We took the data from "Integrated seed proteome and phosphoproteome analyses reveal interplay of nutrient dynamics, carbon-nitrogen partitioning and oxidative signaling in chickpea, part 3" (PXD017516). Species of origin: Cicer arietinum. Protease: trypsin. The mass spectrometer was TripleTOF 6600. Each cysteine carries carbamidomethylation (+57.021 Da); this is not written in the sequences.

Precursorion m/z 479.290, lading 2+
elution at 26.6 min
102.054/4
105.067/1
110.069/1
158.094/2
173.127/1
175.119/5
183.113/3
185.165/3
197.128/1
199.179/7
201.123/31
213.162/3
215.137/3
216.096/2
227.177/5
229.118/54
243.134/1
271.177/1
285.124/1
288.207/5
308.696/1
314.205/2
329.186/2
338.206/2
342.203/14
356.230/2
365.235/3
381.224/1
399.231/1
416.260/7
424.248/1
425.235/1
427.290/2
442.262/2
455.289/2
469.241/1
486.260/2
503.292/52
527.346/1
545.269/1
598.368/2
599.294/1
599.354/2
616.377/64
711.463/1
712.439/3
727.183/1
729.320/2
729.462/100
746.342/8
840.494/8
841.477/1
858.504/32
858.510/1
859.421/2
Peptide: VEILSQIR
Probability correct: 0.99
Mods: none; Theoretical neutral mass: 956.5655 Da; Share of listed intensity explained: 90%; Measured neutral mass: 956.565 Da; Residues whose order the peaks leave open: none
Fragment ions:
* 175.119 = y1+
* 288.207 = y2+
* 416.260 = y3+
* 503.292 = y4+
* 616.377 = y5+
* 308.696 = y5++
* 729.462 = y6+
* 365.235 = y6++
* 858.504 = y7+
* 229.118 = b2+
* 342.203 = b3+
* 455.289 = b4+
* 158.094 = y1-NH3+
* 271.177 = y2-NH3+
* 399.231 = y3-NH3+
* 598.368 = y5-H2O+
* 599.354 = y5-NH3+
* 712.439 = y6-NH3+
* 356.230 = y6-H2O++
* 840.494 = y7-H2O+
* 841.477 = y7-NH3+
* 201.123 = a2+
* 314.205 = a3+
* 427.290 = a4+
* 199.179 = int IL-CO
* 215.137 = int EI-CO
* 216.096 = int SQ
* 227.177 = int IL
* 243.134 = int EI
* 102.054 = immonium E